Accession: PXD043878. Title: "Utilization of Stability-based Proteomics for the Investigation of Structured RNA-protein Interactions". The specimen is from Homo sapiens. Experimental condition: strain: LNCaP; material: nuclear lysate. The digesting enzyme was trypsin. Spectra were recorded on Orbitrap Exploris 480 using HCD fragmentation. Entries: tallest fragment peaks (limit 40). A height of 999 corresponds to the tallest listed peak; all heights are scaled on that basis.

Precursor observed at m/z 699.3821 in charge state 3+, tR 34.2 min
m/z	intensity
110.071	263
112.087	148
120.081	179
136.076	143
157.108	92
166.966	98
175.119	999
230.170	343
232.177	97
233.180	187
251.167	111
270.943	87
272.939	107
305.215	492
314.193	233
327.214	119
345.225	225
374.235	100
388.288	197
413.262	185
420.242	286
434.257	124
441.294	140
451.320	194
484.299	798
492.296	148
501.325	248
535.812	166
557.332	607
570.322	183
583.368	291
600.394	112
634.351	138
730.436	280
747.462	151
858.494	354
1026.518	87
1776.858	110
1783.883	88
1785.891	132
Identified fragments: 175.119 -> y1 | 501.325 -> y4 | 251.167 -> y4(2+) | 600.394 -> y5 | 747.462 -> y6 | 374.235 -> y6(2+) | 1026.518 -> y8 | 420.242 -> b1 | 492.296 -> b3(2+) | 535.812 -> b4(2+) | 157.108 -> y1-H2O | 314.193 -> y2-NH3 | 413.262 -> y3-NH3 | 484.299 -> y4-NH3 | 583.368 -> y5-NH3 | 730.436 -> y6-NH3 | 858.494 -> y7-NH3 | 327.214 -> internal AVR | 112.087 -> imm R-NH3 | 120.081 -> imm F | 305.215 -> whole tag
Likeliest peptide: [TMTpro]-DMK[TMTpro]SC[Trioxidation]QFVAVRR (confidence 90%)
Modified residues: a TMTpro tag on the N-terminus, a TMTpro tag on K3 and trioxidation on C5
Elemental formula: C76[13C]14H152N22[15N]4O26S2
Precursor mass error: +3.9 ppm
Cleavages seen: 7 of 11
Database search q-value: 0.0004
From protein: Bifunctional glutamate/proline--tRNA ligase (EPRS1, P07814)
Species: Homo sapiens
Residues the ladder does not order: M2-K3, C5-Q6, A9-R11